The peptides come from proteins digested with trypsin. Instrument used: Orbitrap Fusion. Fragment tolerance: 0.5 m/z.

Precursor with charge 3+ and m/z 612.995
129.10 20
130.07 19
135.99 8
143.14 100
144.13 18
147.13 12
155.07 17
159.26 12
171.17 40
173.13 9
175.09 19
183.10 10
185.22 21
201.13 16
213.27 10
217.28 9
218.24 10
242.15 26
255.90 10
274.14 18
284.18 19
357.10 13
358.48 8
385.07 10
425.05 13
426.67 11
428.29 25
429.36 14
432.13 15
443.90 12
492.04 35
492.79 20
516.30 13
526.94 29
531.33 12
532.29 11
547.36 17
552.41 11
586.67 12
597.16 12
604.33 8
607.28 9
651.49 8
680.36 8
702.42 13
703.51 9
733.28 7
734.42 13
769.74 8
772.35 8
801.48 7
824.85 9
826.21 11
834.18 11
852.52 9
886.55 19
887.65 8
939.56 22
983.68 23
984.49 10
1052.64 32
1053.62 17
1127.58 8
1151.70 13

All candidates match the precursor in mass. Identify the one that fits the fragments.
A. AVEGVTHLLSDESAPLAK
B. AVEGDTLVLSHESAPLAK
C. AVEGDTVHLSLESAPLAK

The answer is AVEGDTLVLSHESAPLAK, option B.

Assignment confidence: 99%
Identified fragments:
147.13,y(1)
218.24,y(2)
428.29,y(4)
358.48,y(7)^2
852.52,y(8)
939.56,y(9)
1052.64,y(10)
526.94,y(10)^2
1151.70,y(11)
769.74,y(15)^2
834.18,y(16)^2
171.17,b(2)
357.10,b(4)
129.10,y(1)-H2O
201.13,y(2)-NH3
801.48,b(16)-H2O^2
143.14,a(2)
607.28,precursor-H2O^3
1053.62,y(10) iso1